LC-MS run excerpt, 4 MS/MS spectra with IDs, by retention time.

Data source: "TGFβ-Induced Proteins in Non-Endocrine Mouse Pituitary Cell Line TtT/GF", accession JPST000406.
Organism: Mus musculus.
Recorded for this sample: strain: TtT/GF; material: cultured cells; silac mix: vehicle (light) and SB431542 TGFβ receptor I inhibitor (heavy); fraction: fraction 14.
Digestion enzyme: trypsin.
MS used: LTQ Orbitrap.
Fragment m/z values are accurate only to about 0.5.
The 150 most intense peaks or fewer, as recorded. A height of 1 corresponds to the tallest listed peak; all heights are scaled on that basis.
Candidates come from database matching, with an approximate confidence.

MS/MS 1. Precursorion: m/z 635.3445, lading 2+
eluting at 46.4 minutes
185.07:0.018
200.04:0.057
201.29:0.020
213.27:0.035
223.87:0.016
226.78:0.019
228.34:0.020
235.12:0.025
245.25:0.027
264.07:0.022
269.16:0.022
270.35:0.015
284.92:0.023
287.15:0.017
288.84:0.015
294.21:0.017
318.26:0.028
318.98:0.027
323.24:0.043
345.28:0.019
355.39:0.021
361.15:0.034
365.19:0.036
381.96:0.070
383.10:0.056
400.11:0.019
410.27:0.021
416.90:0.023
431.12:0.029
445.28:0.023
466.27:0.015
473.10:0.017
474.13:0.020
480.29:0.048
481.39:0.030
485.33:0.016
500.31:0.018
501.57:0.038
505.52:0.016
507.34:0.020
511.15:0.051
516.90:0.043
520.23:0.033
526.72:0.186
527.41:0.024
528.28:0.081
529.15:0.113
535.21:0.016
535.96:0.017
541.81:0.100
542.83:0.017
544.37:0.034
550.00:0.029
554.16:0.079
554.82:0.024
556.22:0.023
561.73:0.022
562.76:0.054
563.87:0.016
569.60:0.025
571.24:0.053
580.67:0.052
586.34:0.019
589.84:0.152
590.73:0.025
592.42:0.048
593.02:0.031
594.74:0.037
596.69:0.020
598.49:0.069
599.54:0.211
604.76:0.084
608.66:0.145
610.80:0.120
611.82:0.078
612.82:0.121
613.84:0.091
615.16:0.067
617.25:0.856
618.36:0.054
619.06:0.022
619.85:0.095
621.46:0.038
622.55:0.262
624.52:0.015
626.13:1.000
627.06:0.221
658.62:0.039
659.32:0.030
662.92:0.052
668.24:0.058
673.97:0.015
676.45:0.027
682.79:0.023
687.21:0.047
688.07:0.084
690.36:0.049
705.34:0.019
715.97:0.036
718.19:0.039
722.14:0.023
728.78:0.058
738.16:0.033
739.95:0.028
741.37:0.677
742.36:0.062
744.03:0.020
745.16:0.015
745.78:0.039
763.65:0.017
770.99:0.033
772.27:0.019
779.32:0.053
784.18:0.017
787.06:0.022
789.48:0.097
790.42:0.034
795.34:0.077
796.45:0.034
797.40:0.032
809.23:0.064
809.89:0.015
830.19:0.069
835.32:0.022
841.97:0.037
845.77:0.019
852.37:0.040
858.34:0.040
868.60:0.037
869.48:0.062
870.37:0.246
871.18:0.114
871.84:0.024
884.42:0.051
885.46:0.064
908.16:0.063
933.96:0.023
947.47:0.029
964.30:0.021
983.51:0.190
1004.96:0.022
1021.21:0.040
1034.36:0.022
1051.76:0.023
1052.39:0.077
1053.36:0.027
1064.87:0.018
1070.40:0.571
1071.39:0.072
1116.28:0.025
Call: AQSLEPYGTGLK(+6.02) (firm, 99%)
Mass error: +2.9 ppm; Explained intensity: 34%; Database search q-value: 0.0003; Species: Mus musculus; Residues whose order the peaks leave open: A1-Q2, P6-T9, G10-K12
Interpreted peaks:
- 626.13: prec-H2O^2+
- 741.37: y7
- 1070.40: y10
- 870.37: y8
- 983.51: y9
- 526.72: y10-H2O^2+
- 871.18: y8 isotope
- 529.15: b5
- 1071.39: y10 isotope
- 742.36: y7 isotope
- 200.04: b2
- 511.15: b5-H2O
- 323.24: y3
- 852.37: y8-H2O

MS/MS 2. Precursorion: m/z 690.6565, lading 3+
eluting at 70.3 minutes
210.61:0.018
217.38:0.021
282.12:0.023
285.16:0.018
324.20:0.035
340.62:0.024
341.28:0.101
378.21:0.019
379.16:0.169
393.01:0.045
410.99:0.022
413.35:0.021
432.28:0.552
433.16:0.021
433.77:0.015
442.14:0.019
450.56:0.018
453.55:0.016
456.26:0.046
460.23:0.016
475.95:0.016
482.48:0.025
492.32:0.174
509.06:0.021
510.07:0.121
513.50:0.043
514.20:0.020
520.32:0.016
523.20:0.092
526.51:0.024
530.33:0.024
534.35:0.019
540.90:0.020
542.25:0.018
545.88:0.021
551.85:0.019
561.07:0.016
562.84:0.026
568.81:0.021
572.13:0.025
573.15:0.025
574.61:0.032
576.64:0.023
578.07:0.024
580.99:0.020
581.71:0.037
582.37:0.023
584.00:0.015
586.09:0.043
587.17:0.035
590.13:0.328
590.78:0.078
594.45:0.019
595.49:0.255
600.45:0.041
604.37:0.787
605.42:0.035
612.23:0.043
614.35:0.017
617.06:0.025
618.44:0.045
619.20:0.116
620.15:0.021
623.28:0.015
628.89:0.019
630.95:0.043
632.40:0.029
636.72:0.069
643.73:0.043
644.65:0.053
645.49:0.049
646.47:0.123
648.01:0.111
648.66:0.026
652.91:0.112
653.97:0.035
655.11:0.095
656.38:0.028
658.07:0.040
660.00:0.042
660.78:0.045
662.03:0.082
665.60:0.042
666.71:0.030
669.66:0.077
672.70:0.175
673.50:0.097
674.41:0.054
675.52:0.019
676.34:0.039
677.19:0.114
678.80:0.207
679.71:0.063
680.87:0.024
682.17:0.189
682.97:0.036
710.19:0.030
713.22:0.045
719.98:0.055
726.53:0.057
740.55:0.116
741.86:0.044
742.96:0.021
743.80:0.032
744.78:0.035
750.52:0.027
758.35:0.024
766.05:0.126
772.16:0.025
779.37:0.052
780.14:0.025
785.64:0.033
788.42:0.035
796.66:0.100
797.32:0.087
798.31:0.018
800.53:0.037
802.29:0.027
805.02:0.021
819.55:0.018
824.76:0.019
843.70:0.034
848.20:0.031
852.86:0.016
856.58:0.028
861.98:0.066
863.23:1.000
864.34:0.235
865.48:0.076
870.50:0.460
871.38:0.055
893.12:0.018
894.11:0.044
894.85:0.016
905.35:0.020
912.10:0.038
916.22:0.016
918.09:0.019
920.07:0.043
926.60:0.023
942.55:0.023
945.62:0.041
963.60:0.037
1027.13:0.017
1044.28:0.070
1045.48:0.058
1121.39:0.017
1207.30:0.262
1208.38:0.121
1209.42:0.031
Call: SGSVFLTSHQYPFYDC(+57.02)R(+6.02) (firm, 99%)
Mass error: +3.3 ppm; Explained intensity: 44%; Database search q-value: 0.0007; Residues whose order the peaks leave open: S1-V4, T7-S8, H9-Q10, Y14-D15, C16-R17
Interpreted peaks:
- 863.23: y6
- 604.37: b11^2+
- 432.28: y6^2+
- 870.50: y13^2+
- 1207.30: b11
- 864.34: y6 isotope
- 766.05: y5
- 646.47: y9^2+
- 1208.38: b11 isotope
- 619.20: y4
- 740.55: y11^2+
- 652.91: b12^2+
- 341.28: y2
- 796.66: y12^2+
- 523.20: b10^2+
- 1044.28: b10
- 1045.48: b10 isotope
- 779.37: b8
- 620.15: y4 isotope

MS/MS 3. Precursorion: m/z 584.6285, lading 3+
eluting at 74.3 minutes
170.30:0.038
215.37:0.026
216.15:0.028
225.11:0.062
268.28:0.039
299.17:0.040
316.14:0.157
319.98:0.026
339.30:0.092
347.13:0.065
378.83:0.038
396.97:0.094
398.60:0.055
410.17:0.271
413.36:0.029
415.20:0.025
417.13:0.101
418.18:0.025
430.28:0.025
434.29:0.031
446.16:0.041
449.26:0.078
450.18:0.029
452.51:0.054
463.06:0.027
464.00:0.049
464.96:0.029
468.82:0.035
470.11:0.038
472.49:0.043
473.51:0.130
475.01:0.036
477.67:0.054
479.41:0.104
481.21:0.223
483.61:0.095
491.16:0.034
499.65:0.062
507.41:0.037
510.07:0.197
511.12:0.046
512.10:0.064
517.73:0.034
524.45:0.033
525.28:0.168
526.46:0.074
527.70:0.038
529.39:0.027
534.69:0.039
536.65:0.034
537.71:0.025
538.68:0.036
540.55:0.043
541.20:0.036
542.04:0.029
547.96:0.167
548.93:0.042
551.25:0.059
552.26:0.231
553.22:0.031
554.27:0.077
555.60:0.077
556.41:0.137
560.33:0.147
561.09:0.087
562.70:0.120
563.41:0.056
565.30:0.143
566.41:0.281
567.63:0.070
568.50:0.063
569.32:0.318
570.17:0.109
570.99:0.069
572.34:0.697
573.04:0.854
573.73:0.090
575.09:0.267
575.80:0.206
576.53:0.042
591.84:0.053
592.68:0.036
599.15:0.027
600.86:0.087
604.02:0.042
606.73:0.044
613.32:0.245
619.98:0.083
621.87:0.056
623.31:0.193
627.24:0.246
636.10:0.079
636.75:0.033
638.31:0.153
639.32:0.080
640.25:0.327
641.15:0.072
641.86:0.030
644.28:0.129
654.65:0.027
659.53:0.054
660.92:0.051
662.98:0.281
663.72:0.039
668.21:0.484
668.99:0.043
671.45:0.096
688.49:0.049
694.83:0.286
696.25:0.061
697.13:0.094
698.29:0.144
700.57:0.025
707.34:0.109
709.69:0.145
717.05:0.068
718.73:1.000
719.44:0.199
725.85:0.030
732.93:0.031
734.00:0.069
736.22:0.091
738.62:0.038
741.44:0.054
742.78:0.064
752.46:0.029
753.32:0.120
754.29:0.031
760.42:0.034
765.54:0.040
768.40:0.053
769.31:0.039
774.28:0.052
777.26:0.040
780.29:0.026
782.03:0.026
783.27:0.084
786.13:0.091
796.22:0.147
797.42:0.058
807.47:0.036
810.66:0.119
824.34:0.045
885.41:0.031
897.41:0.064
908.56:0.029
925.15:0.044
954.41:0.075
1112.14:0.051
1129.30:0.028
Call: WETPYMHALAAAAASR(+6.02) (firm, 99%)
Mass error: +4.6 ppm; Explained intensity: 28%; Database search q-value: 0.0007; Species: Mus musculus; Residues whose order the peaks leave open: Y5-H7, A8-L9, A14-R16
Interpreted peaks:
- 718.73: y14^2+
- 668.21: y13^2+
- 662.98: b12-H2O^2+
- 410.17: y4
- 627.24: b11-H2O^2+
- 552.26: y6
- 481.21: y5
- 623.31: y7
- 316.14: b2
- 698.29: b13-H2O^2+
- 565.30: b9^2+
- 556.41: b9-H2O^2+
- 707.34: b13^2+
- 417.13: b3
- 339.30: y3 or b5^2+
- 600.86: b10^2+
- 783.27: y15^2+
- 619.98: y12^2+
- 807.47: y9
- 553.22: y6 isotope
- 418.18: b3 isotope

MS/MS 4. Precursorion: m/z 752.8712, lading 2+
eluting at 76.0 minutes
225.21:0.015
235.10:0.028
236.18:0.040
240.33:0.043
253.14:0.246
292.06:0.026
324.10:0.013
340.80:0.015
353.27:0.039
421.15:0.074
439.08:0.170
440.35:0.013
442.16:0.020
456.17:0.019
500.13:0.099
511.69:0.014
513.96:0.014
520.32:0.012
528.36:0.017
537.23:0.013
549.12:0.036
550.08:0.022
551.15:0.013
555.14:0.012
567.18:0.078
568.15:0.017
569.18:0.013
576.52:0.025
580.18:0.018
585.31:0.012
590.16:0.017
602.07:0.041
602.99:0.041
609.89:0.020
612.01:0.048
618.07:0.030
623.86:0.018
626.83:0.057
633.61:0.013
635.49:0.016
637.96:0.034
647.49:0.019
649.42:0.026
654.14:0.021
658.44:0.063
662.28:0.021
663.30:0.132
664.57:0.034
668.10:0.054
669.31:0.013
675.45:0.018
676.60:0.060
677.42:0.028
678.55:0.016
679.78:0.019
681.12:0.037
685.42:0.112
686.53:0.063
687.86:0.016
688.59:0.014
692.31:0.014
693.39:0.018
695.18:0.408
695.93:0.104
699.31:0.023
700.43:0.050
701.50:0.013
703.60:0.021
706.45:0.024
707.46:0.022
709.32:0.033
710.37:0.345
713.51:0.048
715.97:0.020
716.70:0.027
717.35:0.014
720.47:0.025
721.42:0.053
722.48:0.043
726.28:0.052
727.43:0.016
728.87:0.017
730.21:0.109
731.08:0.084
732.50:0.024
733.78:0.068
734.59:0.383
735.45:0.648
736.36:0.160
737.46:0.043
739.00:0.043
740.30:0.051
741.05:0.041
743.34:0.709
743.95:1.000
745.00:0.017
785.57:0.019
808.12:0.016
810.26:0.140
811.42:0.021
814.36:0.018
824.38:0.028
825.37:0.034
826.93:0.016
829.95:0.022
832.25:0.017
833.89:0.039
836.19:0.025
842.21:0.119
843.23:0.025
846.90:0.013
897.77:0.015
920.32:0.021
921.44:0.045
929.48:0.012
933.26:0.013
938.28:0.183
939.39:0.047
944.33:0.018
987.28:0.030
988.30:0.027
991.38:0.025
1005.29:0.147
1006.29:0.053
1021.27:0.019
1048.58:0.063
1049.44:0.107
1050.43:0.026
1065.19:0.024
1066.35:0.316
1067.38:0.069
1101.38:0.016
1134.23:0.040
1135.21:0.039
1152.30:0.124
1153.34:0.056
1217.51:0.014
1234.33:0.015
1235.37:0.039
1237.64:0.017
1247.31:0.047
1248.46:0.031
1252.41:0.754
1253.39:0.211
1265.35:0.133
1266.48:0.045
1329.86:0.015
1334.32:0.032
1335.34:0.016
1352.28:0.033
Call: DHWQQFYFLSK(+6.02) (firm, 99%)
Mass error: +2.4 ppm; Explained intensity: 44%; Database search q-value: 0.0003; Species: Mus musculus; Residues whose order the peaks leave open: D1-H2, S10-K11
Interpreted peaks:
- 743.95: prec-H2O^2+
- 1252.41: y9
- 695.18: b5 or y10^2+
- 1066.35: y8
- 1253.39: y9 isotope
- 938.28: y7
- 439.08: b3
- 1005.29: b7
- 810.26: y6
- 1265.35: b9
- 663.30: y5
- 1152.30: b8
- 842.21: b6
- 1049.44: y8-NH3
- 500.13: y4
- 567.18: b4
- 1067.38: y8 isotope
- 1153.34: b8 isotope
- 1006.29: b7 isotope
- 939.39: y7 isotope
- 1247.31: b9-H2O
- 1266.48: b9 isotope
- 1134.23: b8-H2O
- 549.12: b4-H2O
- 1334.32: b10-H2O
- 987.28: b7-H2O
- 1050.43: y8-NH3 isotope
- 843.23: b6 isotope
- 811.42: y6 isotope
- 920.32: y7-H2O
- 568.15: b4 isotope